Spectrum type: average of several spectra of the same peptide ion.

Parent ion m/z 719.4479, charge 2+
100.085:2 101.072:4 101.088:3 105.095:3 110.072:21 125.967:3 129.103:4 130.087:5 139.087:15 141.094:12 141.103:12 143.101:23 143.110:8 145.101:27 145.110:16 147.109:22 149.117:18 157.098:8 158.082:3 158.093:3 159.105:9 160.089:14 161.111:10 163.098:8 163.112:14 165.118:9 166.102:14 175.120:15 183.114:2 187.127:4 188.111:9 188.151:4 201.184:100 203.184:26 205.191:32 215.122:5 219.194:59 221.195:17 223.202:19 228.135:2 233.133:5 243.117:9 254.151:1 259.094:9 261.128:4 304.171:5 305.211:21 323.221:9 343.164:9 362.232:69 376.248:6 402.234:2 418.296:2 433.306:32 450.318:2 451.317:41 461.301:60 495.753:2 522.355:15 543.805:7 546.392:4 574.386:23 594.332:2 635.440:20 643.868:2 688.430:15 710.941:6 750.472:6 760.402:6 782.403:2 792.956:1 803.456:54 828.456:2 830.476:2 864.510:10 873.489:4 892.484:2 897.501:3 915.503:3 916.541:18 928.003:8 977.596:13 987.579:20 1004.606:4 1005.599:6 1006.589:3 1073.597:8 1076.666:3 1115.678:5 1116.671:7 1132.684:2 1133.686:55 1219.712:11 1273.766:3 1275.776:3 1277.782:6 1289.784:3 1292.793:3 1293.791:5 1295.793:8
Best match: [+304.2054]-GVLNDLAK[+304.2054] [95%]
Mods: an iTRAQ 8-plex tag on the N-terminus and an iTRAQ 8-plex tag on K8
Calculated monoisotopic mass: 1436.8812 Da
Order not fixed by the main ion series: none
Fragment matches:
362.232,b1
461.301,b2
803.456,b5
451.317,y1
433.306,a2
574.386,b3
305.211,intact tag
635.440,y3
987.579,b7
916.541,b6
688.430,b4
522.355,y2
977.596,y6
864.510,y5
343.164,internal LND
750.472,y4
710.941,prec-NH3²⁺
546.392,a3
1076.666,y7

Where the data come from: Species: Escherichia coli. The technique used to fragment the peptides was HCD.